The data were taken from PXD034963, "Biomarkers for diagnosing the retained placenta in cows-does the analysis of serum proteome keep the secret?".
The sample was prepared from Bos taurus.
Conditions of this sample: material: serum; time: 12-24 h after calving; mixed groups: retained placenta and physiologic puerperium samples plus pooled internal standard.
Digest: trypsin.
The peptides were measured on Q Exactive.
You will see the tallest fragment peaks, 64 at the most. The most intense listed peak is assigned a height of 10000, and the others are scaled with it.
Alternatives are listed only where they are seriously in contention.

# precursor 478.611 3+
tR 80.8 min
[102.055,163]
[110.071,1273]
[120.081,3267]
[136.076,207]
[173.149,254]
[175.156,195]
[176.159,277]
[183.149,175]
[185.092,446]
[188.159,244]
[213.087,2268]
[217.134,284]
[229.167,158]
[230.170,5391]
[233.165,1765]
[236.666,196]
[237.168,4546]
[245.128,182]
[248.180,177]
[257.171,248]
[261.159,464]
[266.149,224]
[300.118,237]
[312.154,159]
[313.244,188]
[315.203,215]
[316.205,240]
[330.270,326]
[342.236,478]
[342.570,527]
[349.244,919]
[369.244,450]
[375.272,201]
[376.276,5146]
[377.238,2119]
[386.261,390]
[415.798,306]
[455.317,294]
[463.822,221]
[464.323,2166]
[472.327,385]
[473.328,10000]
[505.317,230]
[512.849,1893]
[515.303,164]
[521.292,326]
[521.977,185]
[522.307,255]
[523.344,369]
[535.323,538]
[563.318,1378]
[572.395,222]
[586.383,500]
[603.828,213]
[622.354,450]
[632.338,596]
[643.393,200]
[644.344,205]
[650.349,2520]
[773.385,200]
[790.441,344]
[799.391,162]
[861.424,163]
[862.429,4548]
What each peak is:
120.081,immonium F
185.092,int SP
213.087,int PD
230.170,tag ion
237.168,y2++
300.118,int SPD
312.154,int PDV
349.244,a1
376.276,y1
377.238,b1
455.317,y2-H2O
473.328,y2
535.323,a2
563.318,b2
572.395,y3
622.354,a3
632.338,b3-H2O
650.349,b3
862.429,b5
Call: [+229.1629]-FWSPDVPK[+229.1629]
Estimated confidence: confident
PTMs: a TMT 6/10/11-plex tag on the N-terminus and a TMT 6/10/11-plex tag on K8 | Chemical formula: C64[13C]8H106N12[15N]2O16 | Intensity explained: 71% | Bond coverage: 6 of 7 | Organism: Bos taurus | Neutral mass: 1432.811 Da